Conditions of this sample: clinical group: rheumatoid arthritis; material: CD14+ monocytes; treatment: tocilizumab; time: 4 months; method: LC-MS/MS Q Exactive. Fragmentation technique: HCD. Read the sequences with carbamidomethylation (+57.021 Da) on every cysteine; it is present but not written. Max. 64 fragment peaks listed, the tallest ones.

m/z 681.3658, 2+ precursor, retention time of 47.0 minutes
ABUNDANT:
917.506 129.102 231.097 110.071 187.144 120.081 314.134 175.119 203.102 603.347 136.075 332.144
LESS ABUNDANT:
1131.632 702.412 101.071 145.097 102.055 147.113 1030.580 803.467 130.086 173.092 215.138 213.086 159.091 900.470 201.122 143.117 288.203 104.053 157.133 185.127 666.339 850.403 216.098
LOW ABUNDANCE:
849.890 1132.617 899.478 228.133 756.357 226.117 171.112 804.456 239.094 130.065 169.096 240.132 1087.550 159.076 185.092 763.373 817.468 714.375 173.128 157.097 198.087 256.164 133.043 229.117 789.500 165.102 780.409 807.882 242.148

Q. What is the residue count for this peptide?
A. It contains 12 residues.

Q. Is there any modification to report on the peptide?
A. Nope.

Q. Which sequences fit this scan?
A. TETINTVSEVIR
Certainty: 99%

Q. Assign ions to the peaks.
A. 917.506 y8, 231.097 b2, 187.144 internal-TI-28, 314.134 b3-18, 175.119 y1, 203.102 a2, 603.347 y5, 332.144 b3, 1131.632 y10, 702.412 y6, 102.055 imm. E, 1030.580 y9, 803.467 y7, 215.138 internal-TI, 213.086 b2-18, 900.470 y8-17, 201.122 internal-TV, 288.203 y2, 216.098 internal-NT, 228.133 internal-IN, 173.128 internal-TV-28, 198.087 internal-NT-18, 229.117 internal-EV

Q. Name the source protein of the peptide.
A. General vesicular transport factor p115 (USO1, O60763), residues 331 to 342.

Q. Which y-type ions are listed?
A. y1, y2, y5, y6, y7, y8, y9 and y10.